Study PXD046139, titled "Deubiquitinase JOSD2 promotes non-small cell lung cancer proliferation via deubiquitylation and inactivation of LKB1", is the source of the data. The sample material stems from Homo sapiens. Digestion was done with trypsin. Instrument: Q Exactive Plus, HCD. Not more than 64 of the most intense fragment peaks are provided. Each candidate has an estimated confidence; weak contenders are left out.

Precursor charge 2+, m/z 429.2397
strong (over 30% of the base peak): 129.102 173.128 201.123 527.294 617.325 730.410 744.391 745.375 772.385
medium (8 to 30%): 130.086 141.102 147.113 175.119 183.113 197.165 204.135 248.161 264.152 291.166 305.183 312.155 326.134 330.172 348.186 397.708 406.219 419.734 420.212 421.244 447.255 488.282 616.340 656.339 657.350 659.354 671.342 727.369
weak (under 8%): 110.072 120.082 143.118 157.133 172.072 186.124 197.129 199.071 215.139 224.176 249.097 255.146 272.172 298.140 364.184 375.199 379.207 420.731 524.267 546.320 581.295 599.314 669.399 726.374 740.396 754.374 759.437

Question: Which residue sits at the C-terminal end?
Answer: K, lysine.

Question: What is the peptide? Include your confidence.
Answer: LSE(-18.01)VVGSGK
How sure: fairly high
Other candidates: LS(-18.01)EVVGSGK (very low)
Same sequence; the site is what is uncertain.

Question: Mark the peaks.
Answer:
129.102,y1-18
130.086,y1-17
147.113,y1
173.128,a2
183.113,b2-18
186.124,y2-18
201.123,b2
204.135,y2
291.166,y3
298.140,internal-SE(-18.01)V
312.155,b3
330.172,y4-18
348.186,y4
364.184,y8-17^2
420.731,p-17^2
447.255,y5
546.320,y6
657.350,y7
726.374,y8-18
727.369,y8-17
744.391,y8

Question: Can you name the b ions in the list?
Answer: b2 and b3.

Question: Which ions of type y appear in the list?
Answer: y1, y2, y3, y4, y5, y6, y7 and y8.

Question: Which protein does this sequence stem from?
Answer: Lipoamide acyltransferase component of branched-chain alpha-keto acid dehydrogenase complex, mitochondrial (DBT, P11182), residues 188 to 196.